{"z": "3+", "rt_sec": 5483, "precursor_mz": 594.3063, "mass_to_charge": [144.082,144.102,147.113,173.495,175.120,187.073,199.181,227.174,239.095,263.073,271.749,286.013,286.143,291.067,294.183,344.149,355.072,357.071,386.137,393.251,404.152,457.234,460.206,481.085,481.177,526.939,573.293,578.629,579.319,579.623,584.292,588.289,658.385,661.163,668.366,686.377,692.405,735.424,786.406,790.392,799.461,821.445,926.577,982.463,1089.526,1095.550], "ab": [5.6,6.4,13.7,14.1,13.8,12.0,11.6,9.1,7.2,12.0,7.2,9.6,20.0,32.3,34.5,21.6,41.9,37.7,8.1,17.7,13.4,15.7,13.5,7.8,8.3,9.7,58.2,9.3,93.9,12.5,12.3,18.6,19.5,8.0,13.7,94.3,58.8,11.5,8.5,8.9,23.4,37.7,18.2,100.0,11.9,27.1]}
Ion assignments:
mz,ion
147.113,y1
294.183,y2
393.251,y3
579.319,y5
692.405,y6
821.445,y7
982.463,y8
1095.550,y9
460.206,b4
573.293,b5
686.377,b6
799.461,b7
1089.526,b9
668.366,b6-H2O
658.385,a6
187.073,internal GE
263.073,internal C[+58.0055]E-CO
286.143,internal GEV
291.067,internal C[+58.0055]E
344.149,internal DDI
404.152,internal IC[+58.0055]E
457.234,internal DDII
Peptide: TKDDIIIC[+58.0055]EIGEVFK, probability 0.99
Mods: carboxymethylation on C8
Elemental formula: C79H129N17O27S
Theoretical neutral mass: 1779.8965 Da
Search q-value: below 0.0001
Protein match: Sorting and assembly machinery component 50 homolog (Samm50, Q8BGH2)
Location: 58-72
Protein's organism: Mus musculus
Neutral mass: 1779.897 Da
Order not shown by the fragments: T1-D4, G11-E12

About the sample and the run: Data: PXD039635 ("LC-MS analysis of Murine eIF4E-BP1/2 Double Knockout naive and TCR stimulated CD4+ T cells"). The sample material stems from Mus musculus. Conditions of this sample: material: CD4+ T cells. Enzyme used for proteolysis: trypsin. Run on Orbitrap Fusion.